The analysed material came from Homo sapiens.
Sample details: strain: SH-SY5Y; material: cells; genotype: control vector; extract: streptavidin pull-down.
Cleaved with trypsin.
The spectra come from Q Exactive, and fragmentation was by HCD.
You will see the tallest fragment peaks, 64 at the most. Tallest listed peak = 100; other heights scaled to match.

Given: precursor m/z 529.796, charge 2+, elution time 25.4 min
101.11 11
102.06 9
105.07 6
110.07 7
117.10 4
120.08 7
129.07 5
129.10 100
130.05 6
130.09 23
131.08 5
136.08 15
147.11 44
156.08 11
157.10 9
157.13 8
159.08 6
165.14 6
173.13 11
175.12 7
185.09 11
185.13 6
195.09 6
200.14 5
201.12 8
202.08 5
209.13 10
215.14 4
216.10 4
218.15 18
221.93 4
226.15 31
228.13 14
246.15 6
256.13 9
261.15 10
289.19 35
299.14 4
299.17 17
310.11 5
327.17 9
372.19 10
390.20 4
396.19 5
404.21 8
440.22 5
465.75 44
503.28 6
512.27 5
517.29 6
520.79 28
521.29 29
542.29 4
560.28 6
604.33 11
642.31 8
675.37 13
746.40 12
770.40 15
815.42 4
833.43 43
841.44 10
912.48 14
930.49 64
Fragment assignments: 129.10 = y1-H2O+; 930.49 = y10+; 465.75 = y10++; 147.11 = y1+; 833.43 = y9+; 289.19 = y3+; 226.15 = b2+; 521.29 = precursor-NH3++; 520.79 = precursor-H2O++; 130.09 = y1-NH3+; 218.15 = y2+; 770.40 = b8+; 228.13 = b5++; 912.48 = b10+; 675.37 = y7+; 746.40 = y8+; 101.11 = a1+; 185.09 = int PS; 604.33 = y6+; 209.13 = b2-NH3+; 841.44 = b9+; 157.10 = int PS-CO; 327.17 = int PSAA; 256.13 = int PSA; 404.21 = y4+; 201.12 = y2-NH3+; 159.08 = int SA; 517.29 = y5+; 200.14 = y2-H2O+; 131.08 = int SA-CO; 542.29 = b6+; 815.42 = y9-H2O+
Call: KPSAASIDAAK (almost certain, 99%)
PTMs: none
Matched intensity: 75%
Protein match: Streptavidin (P22629)
Position in protein: 158-168
Protein's organism: Streptomyces avidinii
Measured neutral mass: 1057.577 Da
Peptide ends: one end was not made by the enzyme